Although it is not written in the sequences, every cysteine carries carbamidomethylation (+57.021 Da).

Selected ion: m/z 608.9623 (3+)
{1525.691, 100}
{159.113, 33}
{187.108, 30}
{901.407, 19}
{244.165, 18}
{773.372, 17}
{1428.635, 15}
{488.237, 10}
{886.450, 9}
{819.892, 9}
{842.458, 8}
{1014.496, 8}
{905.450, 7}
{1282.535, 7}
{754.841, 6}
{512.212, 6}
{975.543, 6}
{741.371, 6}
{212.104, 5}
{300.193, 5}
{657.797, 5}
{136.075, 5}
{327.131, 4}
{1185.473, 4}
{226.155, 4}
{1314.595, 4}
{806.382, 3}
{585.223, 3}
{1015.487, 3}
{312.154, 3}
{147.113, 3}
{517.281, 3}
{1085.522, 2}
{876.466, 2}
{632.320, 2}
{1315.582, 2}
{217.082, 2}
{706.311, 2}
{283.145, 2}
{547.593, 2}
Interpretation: SVLPNDNALCSHCLPK, probability 99%
PTMs: only the fixed ones; Error: -0.4 ppm; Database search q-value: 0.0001; Source protein: DNA polymerase (LOC113504395, A0A7E5WQL6); Neutral mass: 1823.865 Da
Ion assignments:
- 1525.691: y13
- 159.113: a2
- 187.108: b2
- 901.407: y7
- 244.165: y2
- 1428.635: y12
- 819.892: y14++
- 1014.496: y8
- 754.841: y13-NH3++
- 512.212: internal PNDNA
- 741.371: y6
- 212.104: internal PN
- 300.193: b3
- 657.797: y11++
- 327.131: internal PND
- 226.155: y2-H2O
- 1314.595: y11
- 147.113: y1
- 517.281: y4
- 1085.522: y9
- 706.311: y12-NH3++

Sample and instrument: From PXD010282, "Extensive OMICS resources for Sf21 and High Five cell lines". Species listed for the study: Spodoptera frugiperda and Trichoplusia ni. Conditions of this sample: strain: High Five; material: cells; extract: tryptic peptides, high pH reversed-phase prefractionated; method: MaxQuant Andromeda peak list, HCD FTMS. Enzymatic digestion was performed using trypsin. Fragment m/z values are singly charged equivalents where a charge could be assigned, and as recorded otherwise.